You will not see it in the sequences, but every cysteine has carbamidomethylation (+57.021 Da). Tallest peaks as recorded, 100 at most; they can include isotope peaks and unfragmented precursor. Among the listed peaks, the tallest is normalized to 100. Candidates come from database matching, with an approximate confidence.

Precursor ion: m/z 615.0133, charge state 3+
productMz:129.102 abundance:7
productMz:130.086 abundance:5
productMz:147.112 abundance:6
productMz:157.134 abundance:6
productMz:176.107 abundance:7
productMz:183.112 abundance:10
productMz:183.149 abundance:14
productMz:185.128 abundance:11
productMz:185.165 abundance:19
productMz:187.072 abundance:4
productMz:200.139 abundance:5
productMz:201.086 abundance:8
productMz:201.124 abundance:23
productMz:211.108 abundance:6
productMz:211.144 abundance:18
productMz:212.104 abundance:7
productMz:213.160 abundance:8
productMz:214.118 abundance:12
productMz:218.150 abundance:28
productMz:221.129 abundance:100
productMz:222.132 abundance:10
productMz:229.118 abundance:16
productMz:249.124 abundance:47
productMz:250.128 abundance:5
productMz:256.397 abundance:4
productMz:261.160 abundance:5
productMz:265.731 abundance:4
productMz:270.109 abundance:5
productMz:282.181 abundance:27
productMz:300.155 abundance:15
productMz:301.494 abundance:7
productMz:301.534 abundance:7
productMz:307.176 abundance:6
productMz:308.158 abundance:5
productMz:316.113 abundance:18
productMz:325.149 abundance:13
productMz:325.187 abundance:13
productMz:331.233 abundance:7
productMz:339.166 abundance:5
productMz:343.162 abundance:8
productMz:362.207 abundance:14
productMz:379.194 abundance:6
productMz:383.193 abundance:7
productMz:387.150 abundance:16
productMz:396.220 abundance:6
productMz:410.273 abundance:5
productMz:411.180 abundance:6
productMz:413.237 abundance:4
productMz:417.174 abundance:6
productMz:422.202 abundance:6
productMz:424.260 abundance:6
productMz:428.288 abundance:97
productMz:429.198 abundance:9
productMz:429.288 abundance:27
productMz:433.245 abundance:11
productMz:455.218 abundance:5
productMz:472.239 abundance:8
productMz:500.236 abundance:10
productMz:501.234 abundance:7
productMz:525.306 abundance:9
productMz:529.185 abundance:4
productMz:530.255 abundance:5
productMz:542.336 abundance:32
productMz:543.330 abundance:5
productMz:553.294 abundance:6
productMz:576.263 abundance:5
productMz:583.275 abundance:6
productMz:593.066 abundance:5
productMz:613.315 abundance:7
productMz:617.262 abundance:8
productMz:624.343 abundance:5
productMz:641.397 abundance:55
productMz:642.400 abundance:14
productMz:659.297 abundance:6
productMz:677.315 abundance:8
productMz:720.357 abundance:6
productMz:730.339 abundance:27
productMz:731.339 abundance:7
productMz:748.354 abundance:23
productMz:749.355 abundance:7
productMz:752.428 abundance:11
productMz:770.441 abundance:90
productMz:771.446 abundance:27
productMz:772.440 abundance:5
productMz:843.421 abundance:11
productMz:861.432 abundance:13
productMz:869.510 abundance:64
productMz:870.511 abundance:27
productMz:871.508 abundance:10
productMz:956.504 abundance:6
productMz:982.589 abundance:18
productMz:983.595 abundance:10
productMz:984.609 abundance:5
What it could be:
1. TFIAEDALLVEVNPLAK, probability 0.99
Mods: none
Error: +2.3 ppm
Matched intensity: 85%
Backbone bonds with an ion: 14 of 16
Protein: Succinate--CoA ligase [ADP-forming] subunit beta (sucC, A0ABY6IA98)
Organism: Streptomyces peucetius
Precursor neutral mass: 1842.018 Da
Labelled peaks: 221.13 a2, 428.29 y4, 770.44 y7, 869.51 y8, 641.40 y6, 249.12 b2, 542.34 y5, 218.15 y2, 730.34 b7-H2O, 429.29 y4 13C, 771.45 y7 13C, 282.18 int PLA, 870.51 y8 13C, 748.35 b7, 201.12 y2-NH3, 185.17 int LV-CO, 316.11 int AED, 982.59 y9, 211.14 int PL, 229.12 int VE, 387.15 int AEDA, 300.16 int DAL, 183.15 int PL-CO, 362.21 b3, 642.40 y6 13C, 325.19 int NPL, 861.43 b8, 325.15 int EVN-H2O, 214.12 int VN, 433.25 b4, 843.42 b8-H2O, 752.43 y7-H2O, 185.13 int IA, 222.13 a2 13C, 983.60 y9 13C, 871.51 y8 13C2, 429.20 int IAED, 525.31 y5-NH3, 201.09 int AE, 677.32 b6, 213.16 int LV, 343.16 int EVN, 731.34 b7-H2O 13C, 749.36 b7 13C, 129.10 y1-H2O, 212.10 int NP, 331.23 y3, 211.11 int VE-H2O, 157.13 int IA-CO, 720.36 a7, 147.11 y1, 956.50 b9-H2O, 200.14 y2-H2O, 130.09 y1-NH3, 250.13 b2 13C, 261.16 int FI, 413.24 int DALL, 187.07 int DA

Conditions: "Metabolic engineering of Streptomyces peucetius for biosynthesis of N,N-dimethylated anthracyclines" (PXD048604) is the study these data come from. Biological source: Streptomyces peucetius subsp. caesius. The digest was prepared with trypsin. Mass spectrometer: Q Exactive HF. Fragmentation method: HCD.